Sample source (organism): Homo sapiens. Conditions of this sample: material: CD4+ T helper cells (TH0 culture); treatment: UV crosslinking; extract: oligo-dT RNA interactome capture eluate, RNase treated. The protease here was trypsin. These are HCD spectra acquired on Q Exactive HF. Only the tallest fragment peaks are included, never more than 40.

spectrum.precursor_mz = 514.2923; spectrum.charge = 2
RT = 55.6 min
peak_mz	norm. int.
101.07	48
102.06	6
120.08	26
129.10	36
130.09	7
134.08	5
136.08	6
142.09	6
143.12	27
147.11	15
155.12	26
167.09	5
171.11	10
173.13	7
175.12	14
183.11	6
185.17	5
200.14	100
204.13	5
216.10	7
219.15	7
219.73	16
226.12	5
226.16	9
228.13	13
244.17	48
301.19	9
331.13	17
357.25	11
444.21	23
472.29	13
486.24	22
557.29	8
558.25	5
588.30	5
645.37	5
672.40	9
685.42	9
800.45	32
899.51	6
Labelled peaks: 147.11 is y1, 244.17 is y2, 357.25 is y3, 685.42 is y6, 800.45 is y7, 899.51 is y8, 228.13 is b2, 558.25 is b5, 129.10 is y1-H2O, 130.09 is y1-NH3, 226.16 is y2-H2O, 101.07 is a1, 200.14 is a2, 216.10 is int. SQ, 331.13 is int. DSQ, 444.21 is int. DSQI
Shortlist:
  [Carbamidomethyl]-AVDSQILPK: 85%
PTMs: carbamidomethylation on the N-terminus | Monoisotopic mass: 1026.5710 Da | Mass error: -0.9 ppm | Protein: Large ribosomal subunit protein eL6 (RPL6, Q02878) | Location: 252-260 | Taxon: Homo sapiens | Precursor neutral mass: 1026.570 Da | Residues whose order the peaks leave open: S4-Q5